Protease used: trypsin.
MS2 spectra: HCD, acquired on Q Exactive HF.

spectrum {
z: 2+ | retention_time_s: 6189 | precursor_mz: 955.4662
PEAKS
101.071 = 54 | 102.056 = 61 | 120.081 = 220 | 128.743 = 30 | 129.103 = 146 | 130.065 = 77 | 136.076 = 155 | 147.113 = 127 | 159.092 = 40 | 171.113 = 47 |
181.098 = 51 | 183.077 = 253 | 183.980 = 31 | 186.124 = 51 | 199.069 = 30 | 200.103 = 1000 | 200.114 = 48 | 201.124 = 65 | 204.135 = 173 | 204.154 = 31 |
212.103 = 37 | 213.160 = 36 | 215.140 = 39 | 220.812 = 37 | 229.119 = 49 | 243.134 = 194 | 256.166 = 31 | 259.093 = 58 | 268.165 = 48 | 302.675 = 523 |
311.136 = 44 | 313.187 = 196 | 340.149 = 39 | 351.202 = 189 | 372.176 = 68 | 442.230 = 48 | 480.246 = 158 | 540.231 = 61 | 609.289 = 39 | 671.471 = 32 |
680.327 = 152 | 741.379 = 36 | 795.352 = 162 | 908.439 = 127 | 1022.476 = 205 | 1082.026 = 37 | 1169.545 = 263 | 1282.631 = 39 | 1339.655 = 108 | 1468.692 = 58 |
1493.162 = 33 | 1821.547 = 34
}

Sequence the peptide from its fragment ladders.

Given a precursor m/z of 955.4662 and a charge of 2+, the neutral mass equals 1908.918 Da.

Reading from the C-terminal end, the y series starts at water plus a proton (19.018):
y1 147.113: +128.095 = K
y2 204.135: +57.022 = G
y3 351.202: +147.067 = F
y4 480.246: +129.044 = E
y5 609.289: +129.043 = E
y6 680.327: +71.038 = A
y7 795.352: +115.025 = D
y8 908.439: +113.087 = L/I
y9 1022.476: +114.037 = N
y10 1169.545: +147.069 = F
y11 1282.631: +113.086 = L/I
y12 1339.655: +57.024 = G
y13 1468.692: +129.037 = E
MH+ exceeds the last y ion by 441.23, corresponding to an open gap

b series, read from the N-terminus, beginning at a proton (1.007):
b2 200.103: +199.096 = a gap that fits A + Q (order open)
b3 313.187: +113.084 = L/I
b4 442.230: +129.043 = E
b 741.379: +299.149 = a gap that fits L/I + W (order open)

Putting the steps together: [199.096]LEEGLFNLDAEEFGK. This is not a full sequence. Mass does not tell L from I, so L stands for either.

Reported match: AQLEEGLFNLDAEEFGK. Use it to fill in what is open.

AQ weighs 199.096, for the gap of 199.096.
The whole peptide comes to 1908.911 Da, against 1908.918 measured.

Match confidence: 99%
Identified fragments:
101.071 → Q immonium
102.056 → E immonium
120.081 → F immonium
129.103 → y1-H2O
147.113 → y1
171.113 → int(GL)
183.077 → b2-NH3
186.124 → y2-H2O
200.103 → b2
201.124 → int(LD-CO)
204.135 → y2
215.140 → int(LE-CO)
229.119 → int(LD)
243.134 → int(LE)
259.093 → int(EE)
313.187 → b3
351.202 → y3
372.176 → int(LEE)
442.230 → b4
480.246 → y4
609.289 → y5
680.327 → y6
741.379 → b7
795.352 → y7
908.439 → y8
1022.476 → y9
1169.545 → y10
1282.631 → y11
1339.655 → y12
1468.692 → y13